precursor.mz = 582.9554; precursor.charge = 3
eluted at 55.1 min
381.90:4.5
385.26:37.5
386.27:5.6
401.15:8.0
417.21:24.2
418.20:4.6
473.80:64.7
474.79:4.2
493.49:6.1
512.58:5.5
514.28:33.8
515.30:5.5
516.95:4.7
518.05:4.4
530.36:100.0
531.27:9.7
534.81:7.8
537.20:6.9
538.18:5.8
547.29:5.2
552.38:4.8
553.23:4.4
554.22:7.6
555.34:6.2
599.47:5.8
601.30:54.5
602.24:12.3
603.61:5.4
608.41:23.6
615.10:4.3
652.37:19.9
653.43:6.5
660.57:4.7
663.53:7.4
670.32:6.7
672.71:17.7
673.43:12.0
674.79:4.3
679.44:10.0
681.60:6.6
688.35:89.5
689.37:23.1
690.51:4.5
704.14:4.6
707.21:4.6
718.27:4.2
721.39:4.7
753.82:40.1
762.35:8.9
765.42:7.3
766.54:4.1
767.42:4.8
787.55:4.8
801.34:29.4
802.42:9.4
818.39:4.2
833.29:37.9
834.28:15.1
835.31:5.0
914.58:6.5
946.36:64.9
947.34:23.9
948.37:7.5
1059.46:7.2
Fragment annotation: y3 = 385.26 | y3 M+1 = 386.27 | y7++ or b3-NH3 = 401.15 | b7++ = 417.21 | b8++ = 473.80 | y4 = 514.28 | y4 M+1 = 515.30 | b9++ = 530.36 | y5 = 601.30 | y5 M+1 = 602.24 | b11-H2O++ = 608.41 | y6-H2O = 670.32 | b12-H2O++ = 672.71 | y6 = 688.35 | y6 M+1 = 689.37 | b6 = 762.35 | y7 = 801.34 | y7 M+1 = 802.42 | b7 = 833.29 | b7 M+1 = 834.28 | y8 = 914.58 | b8 = 946.36 | b8 M+1 = 947.34 | b9 = 1059.46
Proposed peptides:
1. C[+57.0215]EQLC[+57.0215]AALISSEPLR, probability 99%
Molecular formula: C72H123N21O25S2 | Calculated monoisotopic mass: 1745.8440 Da | Error: +0.2 ppm | Intensity explained: 72% | Cleavages seen: 7 of 14 | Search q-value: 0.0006 | From protein: Importin N-terminal domain-containing protein (TCDM_07317, V5BAA2) | Order taken from the database: C1-A6, P13-R15

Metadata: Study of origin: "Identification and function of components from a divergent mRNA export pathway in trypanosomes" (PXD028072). The biological material was derived from Trypanosoma cruzi Dm28c. Conditions of this sample: strain: Dm28c; treatment: pull-down bait TcSub2. Digestion was done with trypsin. The peptides were measured on LTQ Orbitrap XL ETD. MS2 resolution: low (0.5 m/z tolerance).